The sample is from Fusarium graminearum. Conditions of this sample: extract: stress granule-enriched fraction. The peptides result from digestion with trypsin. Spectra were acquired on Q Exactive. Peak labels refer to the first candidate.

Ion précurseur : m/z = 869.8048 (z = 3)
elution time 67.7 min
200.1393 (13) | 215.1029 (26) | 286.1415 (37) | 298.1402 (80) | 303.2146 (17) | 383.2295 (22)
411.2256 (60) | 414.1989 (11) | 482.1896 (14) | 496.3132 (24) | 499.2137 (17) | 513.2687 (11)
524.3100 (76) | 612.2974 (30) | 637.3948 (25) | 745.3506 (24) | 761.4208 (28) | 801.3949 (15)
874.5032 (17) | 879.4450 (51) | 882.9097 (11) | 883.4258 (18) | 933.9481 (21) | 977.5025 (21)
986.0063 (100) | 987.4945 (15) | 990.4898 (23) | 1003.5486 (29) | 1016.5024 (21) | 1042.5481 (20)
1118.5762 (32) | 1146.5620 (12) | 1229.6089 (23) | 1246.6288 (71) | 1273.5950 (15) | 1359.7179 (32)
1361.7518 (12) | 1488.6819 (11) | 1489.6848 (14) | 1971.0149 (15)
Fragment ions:
mz,ion
986.0063,y17^2+
298.1402,b3
524.3100,b5
1246.6288,y10
411.2256,b4
1359.7179,y11
1118.5762,y9
612.2974,internal-PTDANL
1003.5486,y8
761.4208,y6
637.3948,b6
496.3132,a5
1229.6089,y10-NH3
383.2295,a4
977.5025,y17-NH3^2+
1042.5481,y18^2+
303.2146,y2
874.5032,y7
499.2137,internal-PTDAN
1971.0149,y17
414.1989,internal-DANL
Putative IDs: {"PAEILIPTDANLIQDEISELEKR": 0.99}
PTMs: none; Chemical formula: C114H191N29O40; Monoisotopic mass: 2606.3803 Da; Backbone bonds with an ion: 11 of 22; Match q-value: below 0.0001; Source protein: Urease accessory protein (FUG_LOCUS89401, A0A2H3HSX0); Location: 2-24